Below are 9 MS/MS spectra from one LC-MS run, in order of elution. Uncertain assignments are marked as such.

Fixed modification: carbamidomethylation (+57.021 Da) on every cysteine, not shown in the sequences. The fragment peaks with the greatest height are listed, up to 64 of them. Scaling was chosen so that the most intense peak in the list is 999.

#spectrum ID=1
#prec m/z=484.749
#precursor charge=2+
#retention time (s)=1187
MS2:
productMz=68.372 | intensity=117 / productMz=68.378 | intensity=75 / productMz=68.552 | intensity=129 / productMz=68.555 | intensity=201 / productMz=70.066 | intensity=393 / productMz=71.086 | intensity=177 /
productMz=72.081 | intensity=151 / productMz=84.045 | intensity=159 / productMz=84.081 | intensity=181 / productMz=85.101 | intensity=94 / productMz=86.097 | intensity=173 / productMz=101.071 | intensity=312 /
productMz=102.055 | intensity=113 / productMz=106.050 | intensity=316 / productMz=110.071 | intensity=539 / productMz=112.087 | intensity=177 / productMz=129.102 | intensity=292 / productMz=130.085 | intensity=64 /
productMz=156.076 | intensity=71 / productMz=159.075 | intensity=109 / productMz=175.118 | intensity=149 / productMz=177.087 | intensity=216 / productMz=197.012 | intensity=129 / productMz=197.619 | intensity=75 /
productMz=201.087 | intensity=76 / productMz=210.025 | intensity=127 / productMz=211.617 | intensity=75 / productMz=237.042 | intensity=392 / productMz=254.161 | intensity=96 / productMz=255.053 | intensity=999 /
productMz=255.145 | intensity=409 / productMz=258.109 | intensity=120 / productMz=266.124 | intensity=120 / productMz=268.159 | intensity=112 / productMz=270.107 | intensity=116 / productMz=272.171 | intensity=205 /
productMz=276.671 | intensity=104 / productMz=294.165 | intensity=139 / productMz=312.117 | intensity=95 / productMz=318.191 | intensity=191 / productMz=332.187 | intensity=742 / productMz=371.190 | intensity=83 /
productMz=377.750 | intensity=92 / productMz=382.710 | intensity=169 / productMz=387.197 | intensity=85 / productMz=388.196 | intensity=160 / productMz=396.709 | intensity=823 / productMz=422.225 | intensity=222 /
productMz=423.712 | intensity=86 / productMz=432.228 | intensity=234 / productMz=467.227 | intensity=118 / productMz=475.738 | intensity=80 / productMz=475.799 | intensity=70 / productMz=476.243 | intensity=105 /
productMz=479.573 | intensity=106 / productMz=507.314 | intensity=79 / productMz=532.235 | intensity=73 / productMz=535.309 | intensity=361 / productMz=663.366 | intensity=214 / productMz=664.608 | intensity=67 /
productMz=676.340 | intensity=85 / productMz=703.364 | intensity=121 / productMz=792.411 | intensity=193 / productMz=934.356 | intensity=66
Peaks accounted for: [(396.709, "b6++"), (332.187, "b5++"), (110.071, "immonium H"), (535.309, "b4+"), (106.050, "y1+"), (101.071, "immonium Q"), (432.228, "b7++"), (422.225, "b3+"), (177.087, "y2+"), (663.366, "b5+"), (792.411, "b6+"), (112.087, "immonium R-NH3"), (86.097, "immonium L/I"), (388.196, "b6-NH3++"), (84.045, "immonium E-H2O"), (294.165, "b2+"), (102.055, "immonium E"), (268.159, "b4++"), (159.075, "y2-H2O+"), (423.712, "b7-NH3++"), (371.190, "LQE internal"), (507.314, "a4+")]
Candidate: RHQLQEAS
Confidence in the match: 98%
Next best: none

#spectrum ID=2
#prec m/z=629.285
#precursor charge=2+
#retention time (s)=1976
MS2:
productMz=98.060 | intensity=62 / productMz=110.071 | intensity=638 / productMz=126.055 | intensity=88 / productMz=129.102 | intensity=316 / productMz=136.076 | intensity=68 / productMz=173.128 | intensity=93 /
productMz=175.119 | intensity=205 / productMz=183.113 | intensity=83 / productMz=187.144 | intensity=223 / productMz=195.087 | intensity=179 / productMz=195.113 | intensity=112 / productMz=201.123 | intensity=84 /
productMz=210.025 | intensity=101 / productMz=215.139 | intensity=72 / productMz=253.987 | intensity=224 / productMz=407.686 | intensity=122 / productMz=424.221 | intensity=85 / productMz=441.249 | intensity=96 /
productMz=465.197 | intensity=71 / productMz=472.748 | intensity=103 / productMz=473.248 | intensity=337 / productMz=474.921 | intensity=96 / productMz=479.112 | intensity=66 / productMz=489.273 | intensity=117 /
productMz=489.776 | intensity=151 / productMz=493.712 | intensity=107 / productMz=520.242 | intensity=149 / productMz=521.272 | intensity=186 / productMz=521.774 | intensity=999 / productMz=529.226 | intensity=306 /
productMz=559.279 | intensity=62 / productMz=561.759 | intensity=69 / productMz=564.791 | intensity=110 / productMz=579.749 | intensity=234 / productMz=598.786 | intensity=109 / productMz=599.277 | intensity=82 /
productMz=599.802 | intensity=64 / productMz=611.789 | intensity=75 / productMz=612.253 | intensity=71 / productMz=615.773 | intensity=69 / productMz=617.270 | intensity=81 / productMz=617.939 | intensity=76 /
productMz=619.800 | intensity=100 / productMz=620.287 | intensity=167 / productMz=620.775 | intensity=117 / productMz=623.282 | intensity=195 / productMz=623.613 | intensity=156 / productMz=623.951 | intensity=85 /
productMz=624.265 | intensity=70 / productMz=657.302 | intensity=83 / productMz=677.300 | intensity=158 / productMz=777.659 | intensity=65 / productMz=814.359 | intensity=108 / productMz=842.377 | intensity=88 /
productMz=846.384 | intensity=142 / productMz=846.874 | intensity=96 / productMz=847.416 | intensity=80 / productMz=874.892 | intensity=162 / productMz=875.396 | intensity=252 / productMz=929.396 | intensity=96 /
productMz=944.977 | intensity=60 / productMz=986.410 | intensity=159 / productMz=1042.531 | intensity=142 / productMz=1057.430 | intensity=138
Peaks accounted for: [(110.071, "immonium H"), (529.226, "y9++"), (579.749, "y10++"), (175.119, "y1+"), (620.287, "parent-H2O++"), (986.410, "y8+"), (677.300, "y5+"), (1057.430, "y9+"), (407.686, "y6++"), (620.775, "parent-NH3++"), (814.359, "y6+"), (493.712, "y8++"), (929.396, "y7+"), (173.128, "a2+"), (201.123, "b2+"), (183.113, "b2-H2O+"), (465.197, "y7++")]
Candidate: VTAGN[Deamidated]HCDNLR
Confidence in the match: 99%
Next best: none

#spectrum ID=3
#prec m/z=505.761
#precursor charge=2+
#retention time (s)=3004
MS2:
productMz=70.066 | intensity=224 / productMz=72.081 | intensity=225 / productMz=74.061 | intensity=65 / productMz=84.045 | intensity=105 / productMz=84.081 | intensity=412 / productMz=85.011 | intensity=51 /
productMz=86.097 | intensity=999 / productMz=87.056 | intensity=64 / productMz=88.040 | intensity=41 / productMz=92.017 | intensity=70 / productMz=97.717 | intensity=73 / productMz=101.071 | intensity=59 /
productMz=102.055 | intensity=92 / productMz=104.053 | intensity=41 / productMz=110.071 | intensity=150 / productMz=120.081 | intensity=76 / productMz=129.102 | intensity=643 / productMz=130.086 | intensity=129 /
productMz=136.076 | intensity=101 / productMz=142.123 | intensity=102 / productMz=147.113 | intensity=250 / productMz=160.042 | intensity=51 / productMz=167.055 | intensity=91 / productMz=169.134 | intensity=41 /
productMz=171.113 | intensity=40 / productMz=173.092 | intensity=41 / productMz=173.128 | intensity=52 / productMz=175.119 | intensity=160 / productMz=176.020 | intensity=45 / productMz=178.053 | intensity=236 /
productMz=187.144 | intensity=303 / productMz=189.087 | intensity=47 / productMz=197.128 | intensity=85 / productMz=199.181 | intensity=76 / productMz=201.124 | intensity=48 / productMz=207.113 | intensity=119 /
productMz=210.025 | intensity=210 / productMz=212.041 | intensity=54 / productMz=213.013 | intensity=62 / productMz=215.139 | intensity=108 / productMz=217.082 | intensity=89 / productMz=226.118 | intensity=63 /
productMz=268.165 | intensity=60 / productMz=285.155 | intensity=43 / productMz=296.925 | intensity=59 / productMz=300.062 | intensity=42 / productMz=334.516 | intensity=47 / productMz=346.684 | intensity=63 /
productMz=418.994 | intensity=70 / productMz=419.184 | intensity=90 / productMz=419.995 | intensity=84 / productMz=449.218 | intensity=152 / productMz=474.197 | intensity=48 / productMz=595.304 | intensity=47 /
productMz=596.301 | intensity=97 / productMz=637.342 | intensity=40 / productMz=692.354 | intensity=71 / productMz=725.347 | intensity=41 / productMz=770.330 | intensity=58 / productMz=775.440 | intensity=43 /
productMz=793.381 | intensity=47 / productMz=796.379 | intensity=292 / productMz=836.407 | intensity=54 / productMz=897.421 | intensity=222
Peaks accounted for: [(86.097, "immonium L/I"), (129.102, "y1-H2O+"), (84.081, "immonium K-NH3"), (187.144, "a2+"), (796.379, "y7+"), (147.113, "y1+"), (897.421, "y8+"), (449.218, "y8++"), (130.086, "y1-NH3+"), (215.139, "b2+"), (84.045, "immonium E-H2O"), (596.301, "y5+"), (102.055, "immonium E"), (197.128, "b2-H2O+"), (74.061, "immonium T"), (87.056, "immonium N"), (268.165, "b3-H2O+"), (201.124, "y2-NH3+"), (725.347, "y6+")]
Candidate: LTAEIENAK, carrying a sodium ion in place of a proton (+21.982 Da) at an undetermined site
Confidence in the match: 90%
Next best: none

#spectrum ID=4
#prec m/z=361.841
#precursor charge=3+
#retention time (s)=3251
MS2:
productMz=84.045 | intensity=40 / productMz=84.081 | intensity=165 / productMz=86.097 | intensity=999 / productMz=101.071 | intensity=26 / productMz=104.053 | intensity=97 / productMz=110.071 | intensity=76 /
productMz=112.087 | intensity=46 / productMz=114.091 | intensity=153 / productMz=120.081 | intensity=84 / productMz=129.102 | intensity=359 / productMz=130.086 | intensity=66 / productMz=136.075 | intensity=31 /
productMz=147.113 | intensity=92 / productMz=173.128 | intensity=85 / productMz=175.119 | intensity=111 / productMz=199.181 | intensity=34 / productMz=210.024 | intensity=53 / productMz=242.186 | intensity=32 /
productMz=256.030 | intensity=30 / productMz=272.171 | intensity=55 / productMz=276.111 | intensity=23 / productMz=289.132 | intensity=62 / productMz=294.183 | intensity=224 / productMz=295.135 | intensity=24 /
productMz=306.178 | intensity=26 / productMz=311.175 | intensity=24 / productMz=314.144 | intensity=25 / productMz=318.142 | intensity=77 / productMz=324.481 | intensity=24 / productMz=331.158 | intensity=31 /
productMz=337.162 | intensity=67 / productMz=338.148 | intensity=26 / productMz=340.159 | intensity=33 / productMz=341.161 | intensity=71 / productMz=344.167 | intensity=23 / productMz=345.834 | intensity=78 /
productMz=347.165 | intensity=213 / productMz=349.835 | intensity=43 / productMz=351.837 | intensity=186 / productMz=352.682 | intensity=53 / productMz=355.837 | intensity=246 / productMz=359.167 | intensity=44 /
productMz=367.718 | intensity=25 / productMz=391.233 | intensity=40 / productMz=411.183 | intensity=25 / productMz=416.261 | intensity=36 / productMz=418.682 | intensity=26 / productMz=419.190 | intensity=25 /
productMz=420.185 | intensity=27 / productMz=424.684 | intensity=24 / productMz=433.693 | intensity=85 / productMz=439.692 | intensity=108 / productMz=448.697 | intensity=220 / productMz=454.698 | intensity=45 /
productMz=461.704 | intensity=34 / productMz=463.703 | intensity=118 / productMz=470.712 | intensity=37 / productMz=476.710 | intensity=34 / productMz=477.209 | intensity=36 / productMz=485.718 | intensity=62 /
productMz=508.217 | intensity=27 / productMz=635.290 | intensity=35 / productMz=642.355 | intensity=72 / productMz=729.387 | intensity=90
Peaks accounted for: none made
Candidate: no reliable match

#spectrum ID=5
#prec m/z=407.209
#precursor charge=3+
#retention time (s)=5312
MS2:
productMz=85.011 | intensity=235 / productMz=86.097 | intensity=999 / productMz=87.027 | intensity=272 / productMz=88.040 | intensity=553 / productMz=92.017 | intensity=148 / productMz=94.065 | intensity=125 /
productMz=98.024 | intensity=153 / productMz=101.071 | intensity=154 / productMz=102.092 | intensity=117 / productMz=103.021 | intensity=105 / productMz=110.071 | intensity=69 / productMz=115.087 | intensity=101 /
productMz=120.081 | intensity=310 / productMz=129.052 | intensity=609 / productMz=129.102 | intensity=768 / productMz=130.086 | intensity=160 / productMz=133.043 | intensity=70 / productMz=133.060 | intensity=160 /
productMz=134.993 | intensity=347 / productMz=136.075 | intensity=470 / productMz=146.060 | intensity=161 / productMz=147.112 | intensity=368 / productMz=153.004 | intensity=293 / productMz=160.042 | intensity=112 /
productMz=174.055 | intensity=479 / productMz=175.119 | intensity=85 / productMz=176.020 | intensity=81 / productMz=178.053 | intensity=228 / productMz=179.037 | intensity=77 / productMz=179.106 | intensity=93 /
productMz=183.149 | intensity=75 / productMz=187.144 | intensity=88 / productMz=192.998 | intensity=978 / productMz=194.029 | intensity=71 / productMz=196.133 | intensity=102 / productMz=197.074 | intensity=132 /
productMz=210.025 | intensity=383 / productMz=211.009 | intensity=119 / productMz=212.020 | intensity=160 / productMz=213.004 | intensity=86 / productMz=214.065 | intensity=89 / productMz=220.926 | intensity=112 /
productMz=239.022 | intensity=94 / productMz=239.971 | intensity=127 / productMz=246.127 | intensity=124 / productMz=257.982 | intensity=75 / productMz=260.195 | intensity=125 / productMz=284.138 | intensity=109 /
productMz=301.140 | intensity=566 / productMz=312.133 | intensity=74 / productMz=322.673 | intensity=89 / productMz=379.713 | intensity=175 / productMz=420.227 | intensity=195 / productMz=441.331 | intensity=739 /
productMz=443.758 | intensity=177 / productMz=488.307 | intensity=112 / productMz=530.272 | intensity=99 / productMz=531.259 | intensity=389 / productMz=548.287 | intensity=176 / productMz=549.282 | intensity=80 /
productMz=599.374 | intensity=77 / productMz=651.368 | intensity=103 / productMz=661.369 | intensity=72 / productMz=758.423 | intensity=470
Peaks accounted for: [(86.097, "immonium L/I"), (129.102, "y1-H2O+"), (88.040, "a1+"), (758.423, "y6+"), (531.259, "y4-NH3+"), (147.112, "y1+"), (420.227, "y3+"), (443.758, "y7++"), (548.287, "y4+"), (379.713, "y6++"), (130.086, "y1-NH3+"), (101.071, "immonium Q"), (260.195, "y2+"), (530.272, "y4-H2O+"), (322.673, "y5-NH3++"), (661.369, "y5+"), (133.043, "immonium C(cam)")]
Candidate: DW[Dioxidation]KPLQCLK
Confidence in the match: 90%
Next best: none

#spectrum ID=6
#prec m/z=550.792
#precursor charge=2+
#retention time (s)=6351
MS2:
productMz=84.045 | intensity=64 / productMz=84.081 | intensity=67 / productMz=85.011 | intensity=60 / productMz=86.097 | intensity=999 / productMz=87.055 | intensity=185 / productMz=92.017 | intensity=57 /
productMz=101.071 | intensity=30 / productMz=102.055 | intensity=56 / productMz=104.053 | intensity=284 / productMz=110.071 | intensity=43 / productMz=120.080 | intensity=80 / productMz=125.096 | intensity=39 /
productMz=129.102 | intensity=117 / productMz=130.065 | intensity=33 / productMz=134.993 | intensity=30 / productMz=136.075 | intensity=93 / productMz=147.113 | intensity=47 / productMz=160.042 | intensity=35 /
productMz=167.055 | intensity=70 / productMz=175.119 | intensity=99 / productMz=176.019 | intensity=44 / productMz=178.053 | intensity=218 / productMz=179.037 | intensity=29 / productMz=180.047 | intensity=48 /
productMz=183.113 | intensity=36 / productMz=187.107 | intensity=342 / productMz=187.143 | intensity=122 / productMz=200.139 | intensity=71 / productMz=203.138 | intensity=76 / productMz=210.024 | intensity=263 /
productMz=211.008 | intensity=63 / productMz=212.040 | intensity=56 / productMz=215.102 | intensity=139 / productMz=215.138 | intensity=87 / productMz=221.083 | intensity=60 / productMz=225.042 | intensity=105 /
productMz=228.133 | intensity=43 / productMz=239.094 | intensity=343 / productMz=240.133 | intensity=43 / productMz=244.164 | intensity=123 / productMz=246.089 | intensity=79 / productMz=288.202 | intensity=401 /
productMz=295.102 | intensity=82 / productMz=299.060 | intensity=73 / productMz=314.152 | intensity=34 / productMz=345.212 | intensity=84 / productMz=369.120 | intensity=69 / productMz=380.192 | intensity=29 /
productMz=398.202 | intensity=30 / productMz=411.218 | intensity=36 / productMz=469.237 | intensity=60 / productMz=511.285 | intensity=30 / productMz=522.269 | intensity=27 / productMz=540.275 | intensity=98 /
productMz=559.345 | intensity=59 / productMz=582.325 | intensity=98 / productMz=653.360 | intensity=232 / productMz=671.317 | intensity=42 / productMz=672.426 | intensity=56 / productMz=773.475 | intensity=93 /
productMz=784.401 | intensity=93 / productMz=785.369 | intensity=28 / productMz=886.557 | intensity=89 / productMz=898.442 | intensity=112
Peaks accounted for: [(86.097, "immonium L/I"), (104.053, "immonium M"), (653.360, "b8+"), (87.055, "immonium N"), (898.442, "b10+"), (582.325, "b7+"), (784.401, "b9+"), (203.138, "y2+"), (469.237, "PAASAA internal"), (240.133, "PAA internal"), (511.285, "b6+"), (398.202, "PAASA internal")]
Candidate: IPAASAAAMNLA
Confidence in the match: 65%
Next best: another sequence or form (prob. 35%)

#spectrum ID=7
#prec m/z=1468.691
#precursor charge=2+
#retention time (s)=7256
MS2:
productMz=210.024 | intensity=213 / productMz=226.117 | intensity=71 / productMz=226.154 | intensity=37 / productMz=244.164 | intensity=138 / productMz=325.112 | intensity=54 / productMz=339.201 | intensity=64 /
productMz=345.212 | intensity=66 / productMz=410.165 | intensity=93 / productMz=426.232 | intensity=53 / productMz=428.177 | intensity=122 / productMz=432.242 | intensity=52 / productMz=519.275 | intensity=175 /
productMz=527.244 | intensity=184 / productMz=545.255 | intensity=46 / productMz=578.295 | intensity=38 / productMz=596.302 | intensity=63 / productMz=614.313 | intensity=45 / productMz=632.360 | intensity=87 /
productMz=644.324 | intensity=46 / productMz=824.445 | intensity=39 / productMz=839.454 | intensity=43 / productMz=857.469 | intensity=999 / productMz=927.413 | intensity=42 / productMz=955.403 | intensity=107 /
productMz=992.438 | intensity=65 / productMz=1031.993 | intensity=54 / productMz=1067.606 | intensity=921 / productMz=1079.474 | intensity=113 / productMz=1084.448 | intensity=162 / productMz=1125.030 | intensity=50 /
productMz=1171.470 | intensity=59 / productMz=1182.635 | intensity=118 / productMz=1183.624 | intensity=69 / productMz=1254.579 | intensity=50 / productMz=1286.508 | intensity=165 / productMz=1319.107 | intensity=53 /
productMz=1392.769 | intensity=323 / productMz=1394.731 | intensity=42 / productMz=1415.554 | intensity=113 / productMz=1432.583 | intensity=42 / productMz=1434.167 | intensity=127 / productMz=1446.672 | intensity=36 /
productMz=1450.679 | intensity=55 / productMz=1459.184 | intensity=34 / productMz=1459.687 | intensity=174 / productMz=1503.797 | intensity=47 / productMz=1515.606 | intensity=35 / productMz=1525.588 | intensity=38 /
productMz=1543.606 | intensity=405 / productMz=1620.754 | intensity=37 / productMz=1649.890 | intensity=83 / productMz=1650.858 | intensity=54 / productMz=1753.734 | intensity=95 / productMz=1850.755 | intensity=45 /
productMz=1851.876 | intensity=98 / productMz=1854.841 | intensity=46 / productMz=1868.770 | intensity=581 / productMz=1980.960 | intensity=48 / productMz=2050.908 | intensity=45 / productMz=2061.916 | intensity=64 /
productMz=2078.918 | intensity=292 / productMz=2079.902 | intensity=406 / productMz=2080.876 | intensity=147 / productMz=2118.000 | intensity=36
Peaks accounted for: [(857.469, "y8+"), (1067.606, "y10+"), (1868.770, "b15+"), (1543.606, "b12+"), (1392.769, "y13+"), (2078.918, "b17+"), (519.275, "y5+"), (1459.687, "parent-NH3++"), (1286.508, "b10+"), (1084.448, "b8+"), (244.164, "y2+"), (1182.635, "y11+"), (1415.554, "b11+"), (1079.474, "b18-H2O++"), (955.403, "b7+"), (1753.734, "b14+"), (632.360, "y6+"), (1649.890, "y15+"), (226.117, "QP internal"), (345.212, "y3+"), (339.201, "QPL internal"), (1171.470, "b9+"), (426.232, "PQIS internal"), (432.242, "y4+"), (1980.960, "y18+"), (1503.797, "y14-NH3+"), (2050.908, "a17+"), (1850.755, "b15-H2O+"), (614.313, "PQISST internal"), (839.454, "y8-H2O+"), (927.413, "a7+"), (1525.588, "b12-H2O+"), (226.154, "y2-H2O+"), (2118.000, "y19+"), (1515.606, "a12+"), (1459.184, "parent-H2O++")]
Candidate: WLETCQHESDEQPLDPIPQISSTPK as its M+1 isotope
Confidence in the match: 99%
Next best: none

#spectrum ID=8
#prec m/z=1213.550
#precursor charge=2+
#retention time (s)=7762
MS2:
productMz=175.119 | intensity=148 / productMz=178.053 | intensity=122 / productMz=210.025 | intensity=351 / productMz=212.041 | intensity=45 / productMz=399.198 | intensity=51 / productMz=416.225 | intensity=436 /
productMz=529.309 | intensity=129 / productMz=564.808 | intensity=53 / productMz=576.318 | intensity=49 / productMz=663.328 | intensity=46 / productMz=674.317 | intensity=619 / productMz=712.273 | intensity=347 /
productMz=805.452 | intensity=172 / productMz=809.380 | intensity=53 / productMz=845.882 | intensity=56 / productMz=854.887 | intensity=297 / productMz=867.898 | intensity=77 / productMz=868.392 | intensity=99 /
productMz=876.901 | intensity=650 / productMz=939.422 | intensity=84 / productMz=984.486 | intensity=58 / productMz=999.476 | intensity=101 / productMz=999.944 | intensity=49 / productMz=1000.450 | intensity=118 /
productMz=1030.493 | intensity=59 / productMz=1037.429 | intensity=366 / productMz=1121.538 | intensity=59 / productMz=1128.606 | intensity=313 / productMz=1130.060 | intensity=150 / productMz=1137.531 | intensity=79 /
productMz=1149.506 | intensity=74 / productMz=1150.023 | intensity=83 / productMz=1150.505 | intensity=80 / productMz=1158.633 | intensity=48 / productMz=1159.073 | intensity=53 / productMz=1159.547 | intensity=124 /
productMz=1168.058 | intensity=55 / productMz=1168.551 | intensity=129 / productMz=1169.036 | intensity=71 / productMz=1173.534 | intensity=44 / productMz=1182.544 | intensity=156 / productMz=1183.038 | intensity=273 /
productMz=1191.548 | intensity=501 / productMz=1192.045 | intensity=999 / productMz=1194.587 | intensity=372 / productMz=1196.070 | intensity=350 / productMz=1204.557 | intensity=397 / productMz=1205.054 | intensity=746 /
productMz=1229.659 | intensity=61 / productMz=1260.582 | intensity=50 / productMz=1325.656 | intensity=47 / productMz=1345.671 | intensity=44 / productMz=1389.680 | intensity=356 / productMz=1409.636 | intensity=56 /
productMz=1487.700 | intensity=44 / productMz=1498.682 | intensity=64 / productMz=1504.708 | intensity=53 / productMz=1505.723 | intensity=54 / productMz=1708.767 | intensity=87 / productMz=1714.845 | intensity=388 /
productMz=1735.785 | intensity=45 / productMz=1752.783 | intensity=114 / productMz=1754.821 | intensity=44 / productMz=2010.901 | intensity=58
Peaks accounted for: [(1205.054, "parent-NH3++"), (416.225, "y4+"), (1204.557, "parent-H2O++"), (1714.845, "y15+"), (1037.429, "b9+"), (1389.680, "y12+"), (712.273, "b6+"), (1128.606, "y10+"), (805.452, "y7+"), (175.119, "y1+"), (529.309, "y5+"), (1149.506, "y20++"), (1229.659, "y11+"), (2010.901, "b17+"), (1505.723, "y13+ iso1"), (1504.708, "y13+"), (564.808, "y10++"), (399.198, "y4-NH3+"), (999.944, "y17++")]
Candidate: KGLEMDPIDCTPPEYILPGSR with a calcium ion in place of two protons (+37.947 Da) (unlocalised)
Confidence in the match: 90%
Next best: none

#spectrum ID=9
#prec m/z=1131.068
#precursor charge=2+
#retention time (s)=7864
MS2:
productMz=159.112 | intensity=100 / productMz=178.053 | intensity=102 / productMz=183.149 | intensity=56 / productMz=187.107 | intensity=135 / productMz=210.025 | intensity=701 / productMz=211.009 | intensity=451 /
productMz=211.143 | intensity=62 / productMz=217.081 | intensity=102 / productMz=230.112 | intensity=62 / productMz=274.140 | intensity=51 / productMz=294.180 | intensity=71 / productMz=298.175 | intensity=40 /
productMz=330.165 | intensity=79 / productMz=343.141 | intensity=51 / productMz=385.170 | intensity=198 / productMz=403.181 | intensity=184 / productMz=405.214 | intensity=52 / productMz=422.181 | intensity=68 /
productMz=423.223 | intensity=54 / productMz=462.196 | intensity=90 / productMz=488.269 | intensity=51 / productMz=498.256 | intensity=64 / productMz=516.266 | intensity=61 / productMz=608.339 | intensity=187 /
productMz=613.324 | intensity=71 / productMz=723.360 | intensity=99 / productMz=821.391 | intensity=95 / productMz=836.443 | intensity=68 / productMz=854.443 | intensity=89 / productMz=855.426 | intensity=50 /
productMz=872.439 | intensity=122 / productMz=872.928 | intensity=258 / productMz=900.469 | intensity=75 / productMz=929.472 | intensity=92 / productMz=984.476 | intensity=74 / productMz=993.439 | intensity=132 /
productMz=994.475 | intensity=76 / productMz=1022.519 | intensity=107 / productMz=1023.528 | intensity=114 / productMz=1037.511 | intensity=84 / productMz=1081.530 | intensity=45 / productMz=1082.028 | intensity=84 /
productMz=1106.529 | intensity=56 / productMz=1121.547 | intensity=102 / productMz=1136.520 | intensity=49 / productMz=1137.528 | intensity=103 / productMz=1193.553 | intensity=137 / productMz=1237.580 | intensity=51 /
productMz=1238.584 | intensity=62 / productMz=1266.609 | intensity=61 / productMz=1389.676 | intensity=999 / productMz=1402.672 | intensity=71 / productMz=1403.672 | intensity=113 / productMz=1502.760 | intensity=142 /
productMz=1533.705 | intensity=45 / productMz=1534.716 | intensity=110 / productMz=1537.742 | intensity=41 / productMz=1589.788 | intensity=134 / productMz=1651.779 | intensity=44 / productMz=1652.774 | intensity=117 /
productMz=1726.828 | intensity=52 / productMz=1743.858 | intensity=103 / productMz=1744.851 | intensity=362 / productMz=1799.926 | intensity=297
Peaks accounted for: [(1389.676, "y13+"), (1799.926, "y17+"), (1502.760, "y14+"), (1193.553, "y11+"), (1589.788, "y15+"), (993.439, "y9+"), (821.391, "y7+"), (462.196, "b4+"), (854.443, "b8-H2O+"), (900.469, "y17++"), (422.181, "y3+"), (1106.529, "y10+"), (343.141, "b3-H2O+"), (855.426, "b8-NH3+"), (298.175, "PLS internal")]
Candidate: MTQTPLSLPVSLGDQASISCR
Confidence in the match: 90%
Next best: none

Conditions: The study covers Homo sapiens and Mus musculus. enzyme=trypsin. Source instrument: Q Exactive.